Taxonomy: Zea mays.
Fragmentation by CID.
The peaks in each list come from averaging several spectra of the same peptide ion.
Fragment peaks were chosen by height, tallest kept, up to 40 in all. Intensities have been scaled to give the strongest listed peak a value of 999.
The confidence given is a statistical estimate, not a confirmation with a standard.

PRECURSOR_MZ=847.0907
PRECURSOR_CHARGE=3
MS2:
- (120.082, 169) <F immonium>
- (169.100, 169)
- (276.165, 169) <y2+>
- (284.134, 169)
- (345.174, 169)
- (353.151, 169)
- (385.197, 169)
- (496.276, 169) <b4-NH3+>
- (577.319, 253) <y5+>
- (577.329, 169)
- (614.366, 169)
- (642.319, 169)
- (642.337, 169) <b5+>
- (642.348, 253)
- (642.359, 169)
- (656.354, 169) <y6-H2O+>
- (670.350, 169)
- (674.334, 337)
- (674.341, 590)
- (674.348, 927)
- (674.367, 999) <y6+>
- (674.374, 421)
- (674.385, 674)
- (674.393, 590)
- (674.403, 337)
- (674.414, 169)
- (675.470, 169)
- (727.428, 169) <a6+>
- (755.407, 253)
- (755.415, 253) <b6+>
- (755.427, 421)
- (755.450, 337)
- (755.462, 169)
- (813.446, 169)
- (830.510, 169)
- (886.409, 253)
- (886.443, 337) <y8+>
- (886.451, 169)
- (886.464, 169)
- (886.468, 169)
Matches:
#1 RWAVELPDASSSSPAVPDPPGFTR (0.90)
Modifications: none; Calculated mass: 2538.2503 Da; Share of listed intensity explained: 25%; Backbone bonds with an ion: 6 of 23